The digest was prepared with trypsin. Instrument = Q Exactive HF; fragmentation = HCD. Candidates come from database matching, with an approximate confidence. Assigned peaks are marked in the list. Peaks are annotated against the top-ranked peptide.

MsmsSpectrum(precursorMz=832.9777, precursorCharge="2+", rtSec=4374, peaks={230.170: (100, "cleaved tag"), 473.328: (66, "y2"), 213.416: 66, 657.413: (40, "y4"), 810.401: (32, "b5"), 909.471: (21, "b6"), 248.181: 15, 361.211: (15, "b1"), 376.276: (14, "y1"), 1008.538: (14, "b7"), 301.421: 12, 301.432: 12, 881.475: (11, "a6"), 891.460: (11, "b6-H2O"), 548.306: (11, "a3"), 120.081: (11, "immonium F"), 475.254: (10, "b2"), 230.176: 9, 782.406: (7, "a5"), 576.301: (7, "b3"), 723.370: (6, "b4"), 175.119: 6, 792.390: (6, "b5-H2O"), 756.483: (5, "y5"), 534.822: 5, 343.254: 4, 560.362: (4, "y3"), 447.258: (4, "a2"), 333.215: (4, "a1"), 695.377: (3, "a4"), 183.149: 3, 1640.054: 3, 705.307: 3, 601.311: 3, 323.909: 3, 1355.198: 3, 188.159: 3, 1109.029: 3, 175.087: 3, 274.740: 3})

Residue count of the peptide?
A total of 11 residues.

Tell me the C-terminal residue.
Lysine (K).

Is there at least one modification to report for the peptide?
Yes - a TMT 6/10/11-plex tag on the N-terminus and a TMT 6/10/11-plex tag on K11.

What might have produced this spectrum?
1) (tmt)-MNTFSVVPSPK(tmt): 99%

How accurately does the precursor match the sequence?
The calculated m/z equals 832.9759; accordingly, the error equals +2.1 ppm.